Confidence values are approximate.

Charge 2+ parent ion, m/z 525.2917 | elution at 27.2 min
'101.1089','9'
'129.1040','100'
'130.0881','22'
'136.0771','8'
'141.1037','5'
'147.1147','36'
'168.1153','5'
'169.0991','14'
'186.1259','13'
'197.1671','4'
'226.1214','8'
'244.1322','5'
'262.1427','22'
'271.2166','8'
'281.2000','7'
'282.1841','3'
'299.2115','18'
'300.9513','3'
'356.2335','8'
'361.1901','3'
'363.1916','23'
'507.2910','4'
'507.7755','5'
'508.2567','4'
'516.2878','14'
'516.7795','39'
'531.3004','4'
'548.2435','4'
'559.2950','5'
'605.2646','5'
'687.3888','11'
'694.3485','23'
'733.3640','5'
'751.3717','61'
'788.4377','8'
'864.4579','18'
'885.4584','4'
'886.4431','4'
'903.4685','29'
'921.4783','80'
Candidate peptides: {"KGIGPAYTDK": "confident, 99%"}
Theoretical neutral mass: 1048.5553 Da; Mass error: +12.9 ppm; Intensity explained: 93%; Backbone bonds with an ion: 7 of 9; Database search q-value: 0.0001
Peak annotations: 101.1089 a1; 129.1040 y1-H2O; 130.0881 y1-NH3; 136.0771 imm(Y); 147.1147 y1; 168.1153 b2-H2O; 169.0991 b2-NH3; 186.1259 b2; 226.1214 GPA internal; 244.1322 y2-H2O; 262.1427 y2; 271.2166 a3; 281.2000 b3-H2O; 282.1841 b3-NH3; 299.2115 b3; 356.2335 b4; 363.1916 y3; 516.2878 precursor-H2O^2; 516.7795 precursor-NH3^2; 548.2435 PAYTD internal; 687.3888 b7; 694.3485 y6; 733.3640 y7-H2O; 751.3717 y7; 788.4377 b8; 864.4579 y8; 885.4584 b9-H2O; 886.4431 b9-NH3; 903.4685 b9; 921.4783 y9

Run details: Experimental condition: material: bacterial cells; medium: meat simulation medium; time: exponential growth phase. Digested with trypsin. For these measurements the instrument was Q Exactive HF-X and fragmentation was done by HCD.